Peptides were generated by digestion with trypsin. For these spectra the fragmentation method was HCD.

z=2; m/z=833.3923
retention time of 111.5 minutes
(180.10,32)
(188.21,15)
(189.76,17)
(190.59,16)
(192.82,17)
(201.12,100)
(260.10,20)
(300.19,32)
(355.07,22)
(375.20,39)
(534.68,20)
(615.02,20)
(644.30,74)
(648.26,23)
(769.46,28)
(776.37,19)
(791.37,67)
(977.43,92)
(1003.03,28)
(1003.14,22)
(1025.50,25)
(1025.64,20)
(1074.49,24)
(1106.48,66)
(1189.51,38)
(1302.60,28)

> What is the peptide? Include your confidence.
SLVLM(ox)EGEFPGDEAR
Conf.: very strong, 99%

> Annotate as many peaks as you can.
b2 (201.12), b3 (300.19), y3 (375.20), y6 (644.30), y7 (791.37), y9 (977.43), y10 (1106.48), y11-CH4SO (1189.51), y12-CH4SO (1302.60)

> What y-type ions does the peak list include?
y3, y6, y7, y9 and y10.

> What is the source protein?
Iron-sulfur cluster-binding protein (CT2146, Q8KAL0), residues 370 to 384.

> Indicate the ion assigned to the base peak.
m/z 201.12 is identified as b2, representing the first 2 residues (SL), charge 1+.

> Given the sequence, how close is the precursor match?
The m/z calculates to 833.3931, so the error is -0.9 ppm.